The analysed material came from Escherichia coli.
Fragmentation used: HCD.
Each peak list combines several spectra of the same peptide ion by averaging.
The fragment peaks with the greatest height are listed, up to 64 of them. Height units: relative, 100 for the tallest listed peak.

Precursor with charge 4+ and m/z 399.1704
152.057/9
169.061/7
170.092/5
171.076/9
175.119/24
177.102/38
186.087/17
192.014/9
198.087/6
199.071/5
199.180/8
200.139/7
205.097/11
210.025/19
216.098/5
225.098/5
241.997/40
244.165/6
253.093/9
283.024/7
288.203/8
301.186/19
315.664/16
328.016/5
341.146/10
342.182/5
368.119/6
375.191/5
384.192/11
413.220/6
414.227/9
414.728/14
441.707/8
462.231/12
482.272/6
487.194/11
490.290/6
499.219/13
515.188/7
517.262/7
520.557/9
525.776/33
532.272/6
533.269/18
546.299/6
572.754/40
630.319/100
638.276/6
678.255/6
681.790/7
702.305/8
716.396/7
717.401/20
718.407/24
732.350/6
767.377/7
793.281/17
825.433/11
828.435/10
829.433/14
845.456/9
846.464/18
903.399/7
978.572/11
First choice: QSSM[Oxidation]FDDHPASAER - very strong, 99%
Modifications: oxidation on M4; Formula: C64H96N20O26S; Calculated monoisotopic mass: 1592.6525 Da; Share of listed intensity explained: 34%; Bond coverage: 9 of 13; Source protein: Metalloprotease LoiP (loiP, P25894); Residues: 225-238
Peak identities: 175.119 [y1], 198.087 [b2-H2O], 199.071 [b2-NH3], 216.098 [b2], 315.664 [y6++], 368.119 [internal-DDH], 384.192 [y7++], 441.707 [y8++], 462.231 [y4], 499.219 [y9++], 515.188 [internal-FDDH], 533.269 [y5], 572.754 [y10++], 630.319 [y6], 767.377 [y7]